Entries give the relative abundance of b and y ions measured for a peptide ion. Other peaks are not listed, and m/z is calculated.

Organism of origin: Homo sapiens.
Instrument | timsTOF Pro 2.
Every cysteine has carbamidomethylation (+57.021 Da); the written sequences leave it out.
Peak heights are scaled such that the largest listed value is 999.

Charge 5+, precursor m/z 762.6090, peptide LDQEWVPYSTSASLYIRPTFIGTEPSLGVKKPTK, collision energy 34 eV
1. 345.21,477 (y3+)
2. 357.18,437 (b3+)
3. 435.79,422 (y8++)
4. 473.31,288 (y4+)
5. 486.22,308 (b4+)
6. 527.83,720 (y10++)
7. 601.40,209 (y5+)
8. 642.88,770 (y12++)
9. 671.39,447 (y13++)
10. 672.30,244 (b5+)
11. 700.47,418 (y6+)
12. 727.93,467 (y14++)
13. 757.49,338 (y7+)
14. 771.37,999 (b6+)
15. 868.42,711 (b7+)
16. 978.57,467 (y18++)
17. 1031.48,487 (b8+)
18. 1054.66,353 (y10+)
19. 1116.64,512 (y20++)
20. 1118.52,249 (b9+)
21. 1178.09,278 (b20++)
22. 1183.70,288 (y11+)
23. 1216.70,268 (y22++)
24. 1252.22,363 (y23++)
25. 1306.59,169 (b11+)
26. 1341.77,209 (y13+)

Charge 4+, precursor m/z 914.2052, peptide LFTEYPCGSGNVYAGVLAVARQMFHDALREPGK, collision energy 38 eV
1. 362.21,895 (b3+)
2. 491.25,734 (b4+)
3. 585.31,369 (y10++)
4. 654.31,999 (b5+)
5. 751.37,758 (b6+)
6. 770.45,355 (y7+)
7. 911.40,265 (b7+)
8. 913.48,701 (y16++)
9. 968.42,114 (b8+)
10. 1048.07,611 (y19++)
11. 1055.45,241 (b9+)
12. 1083.58,478 (y20++)
13. 1177.58,43 (b22++)
14. 1214.65,426 (y22++)
15. 1226.51,298 (b11+)
16. 1300.18,412 (y24++)
17. 1452.22,402 (y27++)

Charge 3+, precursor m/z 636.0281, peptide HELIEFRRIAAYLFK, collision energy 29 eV
1. 267.11,427 (b2+)
2. 294.18,549 (y2+)
3. 493.28,351 (b4+)
4. 569.35,732 (y9++)
5. 622.32,900 (b5+)
6. 642.88,846 (y10++)
7. 750.41,823 (b12++)
8. 806.95,999 (b13++)
9. 820.49,770 (y13++)
10. 825.49,244 (y7+)
11. 880.49,900 (b14++)
12. 885.01,724 (y14++)
13. 925.49,412 (b7+)